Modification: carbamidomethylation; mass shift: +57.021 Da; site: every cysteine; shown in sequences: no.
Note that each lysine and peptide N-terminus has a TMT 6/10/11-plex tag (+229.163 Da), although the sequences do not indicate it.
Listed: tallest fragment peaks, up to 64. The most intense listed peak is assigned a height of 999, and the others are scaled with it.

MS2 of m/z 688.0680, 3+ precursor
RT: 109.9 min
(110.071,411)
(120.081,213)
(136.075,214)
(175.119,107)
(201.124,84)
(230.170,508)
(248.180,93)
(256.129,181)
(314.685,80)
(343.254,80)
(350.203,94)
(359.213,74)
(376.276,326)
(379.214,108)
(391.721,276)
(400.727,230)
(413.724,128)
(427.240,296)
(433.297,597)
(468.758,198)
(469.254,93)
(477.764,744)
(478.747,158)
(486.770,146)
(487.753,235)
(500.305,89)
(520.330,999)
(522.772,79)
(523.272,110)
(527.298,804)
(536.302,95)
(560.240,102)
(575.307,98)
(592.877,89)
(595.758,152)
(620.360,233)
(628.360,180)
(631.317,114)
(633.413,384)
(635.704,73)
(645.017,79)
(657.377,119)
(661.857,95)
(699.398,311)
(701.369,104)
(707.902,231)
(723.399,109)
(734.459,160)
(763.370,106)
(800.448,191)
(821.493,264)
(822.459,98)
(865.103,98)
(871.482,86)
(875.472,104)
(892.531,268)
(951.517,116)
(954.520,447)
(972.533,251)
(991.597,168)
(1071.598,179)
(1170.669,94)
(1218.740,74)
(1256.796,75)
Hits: {"GVNQATATVVASTISGK": "very high"}
PTMs: only the fixed ones; Elemental formula: C83[13C]8H158N22[15N]2O29; Intensity explained: 42%; Bonds covered: 14 of 16; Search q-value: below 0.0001; Organism: Felis catus; Measured neutral mass: 2061.182 Da; Residues whose order the peaks leave open: G1-N3
Matched peaks: 230.170 intact tag; 376.276 y1; 433.297 y2; 500.305 b3; 520.330 y3; 628.360 b4; 633.413 y4; 699.398 b5; 734.459 y5; 800.448 b6; 821.493 y6; 871.482 b7; 892.531 y7; 954.520 b8-H2O; 972.533 b8; 991.597 y8; 1071.598 b9; 1170.669 b10

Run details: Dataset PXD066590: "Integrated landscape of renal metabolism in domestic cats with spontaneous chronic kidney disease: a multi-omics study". Sample species: Felis catus. Recorded for this sample: material: kidney medulla. The proteins were cleaved with trypsin. MS instrument: Orbitrap Fusion Lumos.